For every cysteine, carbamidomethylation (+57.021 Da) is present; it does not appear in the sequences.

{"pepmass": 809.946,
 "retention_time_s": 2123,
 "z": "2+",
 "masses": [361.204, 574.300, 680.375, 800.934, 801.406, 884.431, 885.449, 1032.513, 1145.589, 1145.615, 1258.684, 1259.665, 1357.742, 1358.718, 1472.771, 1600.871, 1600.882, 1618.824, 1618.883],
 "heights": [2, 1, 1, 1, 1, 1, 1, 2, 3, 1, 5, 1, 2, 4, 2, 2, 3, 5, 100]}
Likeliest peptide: FIVQGSREDLIVDK (confident)
PTMs: none; Chemical formula: C72H119N19O23; Theoretical neutral mass: 1617.8726 Da; Matched intensity: 88%; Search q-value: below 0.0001; Residues whose order the peaks leave open: F1-I2, Q4-D9
Peak assignments: 361.20: y3 +VDK, 1259.67: y11, 1358.72: y12 +V, 1032.51: b9, 1145.59: b10 +L, 1258.68: b11 +I, 1357.74: b12 +V, 1472.77: b13 +D, 800.93: precursor-H2O++, 1618.88: precursor

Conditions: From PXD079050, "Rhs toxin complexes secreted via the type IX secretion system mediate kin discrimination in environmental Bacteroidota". The biological source of the sample is Chryseobacterium nematophagum. Sample conditions: material: culture supernatant (secreted proteins); genotype: wild type; time: overnight culture; extract: TCA precipitation. Proteins were digested with trypsin. Tandem mass spectra were obtained on timsTOF HT.